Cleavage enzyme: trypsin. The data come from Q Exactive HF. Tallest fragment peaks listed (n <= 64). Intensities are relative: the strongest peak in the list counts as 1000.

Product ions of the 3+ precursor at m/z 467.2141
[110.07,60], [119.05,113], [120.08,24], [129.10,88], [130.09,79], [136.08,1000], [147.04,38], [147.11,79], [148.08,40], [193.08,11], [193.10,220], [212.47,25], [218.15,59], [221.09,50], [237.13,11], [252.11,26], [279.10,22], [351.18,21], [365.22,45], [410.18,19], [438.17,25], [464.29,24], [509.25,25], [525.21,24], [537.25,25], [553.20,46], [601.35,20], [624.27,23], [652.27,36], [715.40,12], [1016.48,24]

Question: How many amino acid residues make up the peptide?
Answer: Peptide length = 12 residues.

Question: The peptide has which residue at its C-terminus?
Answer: K = lysine.

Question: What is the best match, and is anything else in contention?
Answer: {"YGYDGENHVFAK": "secure, 99%"}

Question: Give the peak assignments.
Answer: imm(H) = 110.07; imm(F) = 120.08; y1-H2O = 129.10; y1-NH3 = 130.09; imm(Y) = 136.08; y1 = 147.11; a2 = 193.10; y2 = 218.15; b2 = 221.09; internal HV = 237.13; internal NH = 252.11; internal YD = 279.10; internal NHV = 351.18; y3 = 365.22; internal GENH = 438.17; y4 = 464.29; y5 = 601.35; y6 = 715.40; y9 = 1016.48

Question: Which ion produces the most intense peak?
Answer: m/z 136.08 is due to imm(Y), that is, the immonium ion of tyrosine.

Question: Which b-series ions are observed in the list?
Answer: b2.

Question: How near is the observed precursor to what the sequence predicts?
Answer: The theoretical m/z is 467.2141, which gives an error of 0.0 ppm.

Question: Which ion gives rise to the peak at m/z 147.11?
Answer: mz=147.11; ion=y1; description=the last residue (K), charge 1+